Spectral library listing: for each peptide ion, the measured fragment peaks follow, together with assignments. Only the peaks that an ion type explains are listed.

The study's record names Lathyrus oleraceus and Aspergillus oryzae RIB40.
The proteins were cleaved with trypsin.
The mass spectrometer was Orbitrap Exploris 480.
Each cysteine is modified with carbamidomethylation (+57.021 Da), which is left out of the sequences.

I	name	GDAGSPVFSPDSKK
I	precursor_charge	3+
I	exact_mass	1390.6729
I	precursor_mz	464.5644
> mz 120.081 intens 51 [F immonium]
> mz 129.103 intens 27 [y1-H2O+]
> mz 130.086 intens 17 [y1-NH3+]
> mz 145.061 intens 28 [a2+]
> mz 147.113 intens 16 [y1+]
> mz 173.056 intens 35 [b2+]
> mz 216.099 intens 9 [a3+]
> mz 244.093 intens 11 [b3+]
> mz 287.664 intens 17 [y5++]
> mz 362.238 intens 9 [y3+]
> mz 477.267 intens 18 [y4+]
> mz 502.775 intens 69 [y9++]
> mz 546.297 intens 20 [y10++]
> mz 574.321 intens 56 [y5+]
> mz 610.319 intens 11 [y12++]
> mz 661.351 intens 51 [y6+]
> mz 808.422 intens 100 [y7+]
> mz 907.495 intens 24 [y8+]
> mz 1004.552 intens 14 [y9+]
Confidence: 0.99

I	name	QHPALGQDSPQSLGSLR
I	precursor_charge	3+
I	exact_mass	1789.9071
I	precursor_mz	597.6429
> mz 169.097 intens 9 [internal PA]
> mz 171.114 intens 9 [internal LG]
> mz 175.120 intens 13 [y1+]
> mz 186.088 intens 7 [internal GQ]
> mz 198.124 intens 6 [internal PQ-CO]
> mz 226.118 intens 37 [internal PQ]
> mz 248.114 intens 21 [b2-H2O+]
> mz 249.098 intens 34 [b2-NH3+]
> mz 266.125 intens 19 [b2+]
> mz 282.184 intens 7 [internal PAL]
> mz 295.139 intens 6 [internal SPQ-H2O]
> mz 301.117 intens 6 [internal GQD]
> mz 313.153 intens 9 [internal SPQ]
> mz 366.692 intens 6 [b7++]
> mz 375.236 intens 7 [y3+]
> mz 415.698 intens 6 [b8-NH3++]
> mz 416.199 intens 6 [b4-H2O+]
> mz 417.189 intens 12 [b4-NH3+]
> mz 420.240 intens 8 [y8-H2O++]
> mz 420.734 intens 26 [y8-NH3++]
> mz 424.208 intens 11 [b8++]
> mz 429.245 intens 69 [y8++]
> mz 432.257 intens 72 [y4+]
> mz 458.716 intens 7 [b9-H2O++]
> mz 459.216 intens 13 [b9-NH3++]
> mz 467.259 intens 6 [internal PALGQ]
> mz 472.756 intens 6 [y9++]
> mz 507.244 intens 6 [b10-H2O++]
> mz 530.276 intens 13 [y10++]
> mz 545.343 intens 35 [y5+]
> mz 547.300 intens 19 [b5+]
> mz 587.299 intens 9 [b6-NH3+]
> mz 604.324 intens 14 [b6+]
> mz 632.375 intens 95 [y6+]
> mz 715.357 intens 9 [b7-NH3+]
> mz 732.385 intens 10 [b7+]
> mz 743.409 intens 17 [y7-NH3+]
> mz 760.433 intens 46 [y7+]
> mz 829.396 intens 9 [b8-H2O+]
> mz 830.386 intens 13 [b8-NH3+]
> mz 840.467 intens 12 [y8-NH3+]
> mz 847.405 intens 10 [b8+]
> mz 857.484 intens 100 [y8+]
> mz 916.427 intens 13 [b9-H2O+]
> mz 934.441 intens 27 [b9+]
> mz 944.515 intens 7 [y9+]
> mz 1059.539 intens 9 [y10+]
Confidence: 0.99